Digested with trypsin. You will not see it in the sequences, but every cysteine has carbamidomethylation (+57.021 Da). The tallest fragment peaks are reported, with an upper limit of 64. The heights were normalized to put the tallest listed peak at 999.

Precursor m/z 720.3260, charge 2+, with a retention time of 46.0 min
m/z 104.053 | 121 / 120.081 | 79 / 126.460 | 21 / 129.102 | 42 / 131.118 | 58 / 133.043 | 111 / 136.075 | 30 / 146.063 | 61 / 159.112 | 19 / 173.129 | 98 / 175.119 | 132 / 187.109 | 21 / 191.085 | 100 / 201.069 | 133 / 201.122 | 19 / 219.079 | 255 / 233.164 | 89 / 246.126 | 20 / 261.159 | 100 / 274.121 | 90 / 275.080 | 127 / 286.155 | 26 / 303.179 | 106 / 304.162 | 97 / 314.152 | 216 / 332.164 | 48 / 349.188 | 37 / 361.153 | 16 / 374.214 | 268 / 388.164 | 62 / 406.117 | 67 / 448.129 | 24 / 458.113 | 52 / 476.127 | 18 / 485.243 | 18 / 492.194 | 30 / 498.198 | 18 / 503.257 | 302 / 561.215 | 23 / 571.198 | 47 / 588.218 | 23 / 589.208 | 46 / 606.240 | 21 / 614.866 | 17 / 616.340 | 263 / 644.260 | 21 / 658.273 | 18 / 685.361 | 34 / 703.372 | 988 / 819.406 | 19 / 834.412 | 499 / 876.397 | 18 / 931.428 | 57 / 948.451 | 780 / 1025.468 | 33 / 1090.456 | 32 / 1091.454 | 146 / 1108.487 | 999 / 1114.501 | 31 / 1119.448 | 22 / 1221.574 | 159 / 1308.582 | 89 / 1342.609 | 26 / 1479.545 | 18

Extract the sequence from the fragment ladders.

Precursor m/z 720.3260 at 2+ works out to 1438.637 Da neutral mass.

y fragments, read from the C-terminus, starting with one water and one proton (19.018):
y1 175.119: +156.101 = R
y ion 303.179: +128.060 = a gap consistent with Q, or A + G
y ion 374.214: +71.035 = A
y ion 503.257: +129.043 = E
y ion 616.340: +113.083 = L/I
y ion 703.372: +87.032 = S
y ion 834.412: +131.040 = M
y ion 948.451: +114.039 = N
y ion 1108.487: +160.036 = C(+57.02)
y ion 1221.574: +113.087 = L/I
Going from the last y ion to the whole peptide (MH+): 218.07 = a gap consistent with A + M(+15.99), or M + S

b series, reading in from the N-terminus, initial value a proton (1.007):
b2 219.079: +218.072 = a gap consistent with A + M(+15.99), or M + S
b3 332.164: +113.085 = L/I
b4 492.194: +160.030 = C(+57.02)
b5 606.240: +114.046 = N

These steps get as far as [gap 218.072]LCNMSLEA[gap 128.060]R, leaving the gaps open. Mass does not tell L from I, so L stands for either.

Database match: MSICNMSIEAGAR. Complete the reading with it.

- MS: calculated 218.073, observed 218.072
- GA: calculated 128.059, observed 128.060
Its calculated mass is 1438.637 Da, and the precursor gives 1438.637.

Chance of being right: 0.99
Ion assignments:
m/z 104.05: imm. M
m/z 133.04: imm. C(cam)
m/z 173.13: int SI-CO
m/z 175.12: y1
m/z 191.09: a2
m/z 201.07: b2-H2O
m/z 201.12: int SI
m/z 219.08: b2
m/z 246.13: int IC-CO
m/z 274.12: int IC
m/z 275.08: int CN
m/z 303.18: y3
m/z 314.15: b3-H2O
m/z 332.16: b3
m/z 361.15: int SIC
m/z 374.21: y4
m/z 388.16: int ICN
m/z 485.24: y5-H2O
m/z 492.19: b4
m/z 503.26: y5
m/z 589.21: b5-NH3
m/z 606.24: b5
m/z 616.34: y6
m/z 685.36: y7-H2O
m/z 703.37: y7
m/z 834.41: y8
m/z 931.43: y9-NH3
m/z 948.45: y9
m/z 1091.45: y10-NH3
m/z 1108.49: y10
m/z 1221.57: y11